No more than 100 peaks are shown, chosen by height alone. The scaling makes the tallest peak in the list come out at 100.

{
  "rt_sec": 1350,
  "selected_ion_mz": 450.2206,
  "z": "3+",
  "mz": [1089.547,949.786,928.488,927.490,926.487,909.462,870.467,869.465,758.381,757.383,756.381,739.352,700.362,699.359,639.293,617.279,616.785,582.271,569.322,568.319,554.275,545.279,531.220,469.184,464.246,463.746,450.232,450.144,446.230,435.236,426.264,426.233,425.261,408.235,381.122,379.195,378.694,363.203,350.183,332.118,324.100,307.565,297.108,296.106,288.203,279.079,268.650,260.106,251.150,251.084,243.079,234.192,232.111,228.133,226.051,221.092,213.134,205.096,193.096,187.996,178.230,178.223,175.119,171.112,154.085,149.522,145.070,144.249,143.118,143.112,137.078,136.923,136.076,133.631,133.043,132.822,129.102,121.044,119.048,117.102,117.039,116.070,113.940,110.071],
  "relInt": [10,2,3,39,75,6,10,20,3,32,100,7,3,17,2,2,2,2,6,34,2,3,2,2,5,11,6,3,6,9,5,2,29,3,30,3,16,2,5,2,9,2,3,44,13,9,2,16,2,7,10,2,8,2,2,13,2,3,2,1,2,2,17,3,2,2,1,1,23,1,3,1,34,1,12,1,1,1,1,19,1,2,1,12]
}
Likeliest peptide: VC[+57.0215]YGLGME[+14.0157]HLR - fairly high
Chemical formula: C58H93N17O16S2
Precursor error: -2.1 ppm
Cleavages seen: 9 of 10
Protein: Receptor tyrosine-protein kinase erbB-2 (ERBB2, P04626)
Position in protein: 341-351
Taxon: Homo sapiens
Measured neutral mass: 1347.640 Da
Identified fragments: 175.12 -> y1; 288.20 -> y2; 425.26 -> y3; 213.13 -> y3 2+; 568.32 -> y4; 699.36 -> y5; 350.18 -> y5 2+; 756.38 -> y6; 378.69 -> y6 2+; 869.47 -> y7; 435.24 -> y7 2+; 926.49 -> y8; 463.75 -> y8 2+; 1089.55 -> y9; 545.28 -> y9 2+; 260.11 -> b2; 408.24 -> y3-NH3; 739.35 -> y6-NH3; 426.23 -> y7-H2O 2+; 909.46 -> y8-NH3; 616.79 -> y10-NH3 2+; 232.11 -> a2; 143.12 -> GL-CO internal; 171.11 -> GL internal; 193.10 -> YG-CO internal; 221.09 -> YG internal; 228.13 -> GLG internal; 251.15 -> HL internal; 296.11 -> C[+57.0215]Y-CO internal; 324.10 -> C[+57.0215]Y internal; 381.12 -> C[+57.0215]YG internal; 469.18 -> GME[+14.0157]H internal; 110.07 -> H immonium; 133.04 -> C(cam) immonium; 136.08 -> Y immonium; 137.08 -> Y immonium iso1; 297.11 -> C[+57.0215]Y-CO internal iso1; 379.20 -> y6 2+ iso1; 426.26 -> y3 iso1; 464.25 -> y8 2+ iso1; 569.32 -> y4 iso1; 700.36 -> y5 iso1; 757.38 -> y6 iso1; 758.38 -> y6 iso2; 870.47 -> y7 iso1; 927.49 -> y8 iso1; 928.49 -> y8 iso2

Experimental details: Organism of origin: Homo sapiens. Proteolytic enzyme: trypsin. MS instrument: Orbitrap Fusion | fragmentation: HCD.